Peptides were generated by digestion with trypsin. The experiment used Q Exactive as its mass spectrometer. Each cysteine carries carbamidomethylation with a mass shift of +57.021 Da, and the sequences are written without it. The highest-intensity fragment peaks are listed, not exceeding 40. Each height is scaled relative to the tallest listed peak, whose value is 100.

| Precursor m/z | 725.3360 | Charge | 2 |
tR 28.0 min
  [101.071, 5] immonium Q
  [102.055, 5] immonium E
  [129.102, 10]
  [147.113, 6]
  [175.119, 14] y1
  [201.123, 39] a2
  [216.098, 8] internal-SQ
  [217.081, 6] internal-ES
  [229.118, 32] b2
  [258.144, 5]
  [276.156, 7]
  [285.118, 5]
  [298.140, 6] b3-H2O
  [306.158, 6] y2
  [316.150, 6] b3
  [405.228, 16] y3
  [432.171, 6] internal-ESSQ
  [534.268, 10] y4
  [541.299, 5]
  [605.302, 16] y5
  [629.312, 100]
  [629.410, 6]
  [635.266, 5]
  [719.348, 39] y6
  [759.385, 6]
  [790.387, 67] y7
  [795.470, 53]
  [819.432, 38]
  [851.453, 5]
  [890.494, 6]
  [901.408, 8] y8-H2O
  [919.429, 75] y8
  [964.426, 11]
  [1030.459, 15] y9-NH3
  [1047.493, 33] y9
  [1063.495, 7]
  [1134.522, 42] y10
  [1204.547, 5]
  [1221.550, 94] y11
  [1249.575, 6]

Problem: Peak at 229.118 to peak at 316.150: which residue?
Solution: Gap: 87.032 | Match: serine (S) | Residue mass: 87.032

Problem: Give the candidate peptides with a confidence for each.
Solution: VESSQEANAEVMR, 99%

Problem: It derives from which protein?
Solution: Myocardial zonula adherens protein (Myzap, Q3UIJ9), residues 227 to 239.

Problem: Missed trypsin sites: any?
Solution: Missed sites: 0.

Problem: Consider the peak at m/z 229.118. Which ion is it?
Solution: That's b2 at m/z 229.118, in other words the first 2 residues (VE), charge 1+.

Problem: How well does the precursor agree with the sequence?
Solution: The deviation from the calculated m/z of 725.3356 is +0.6 ppm.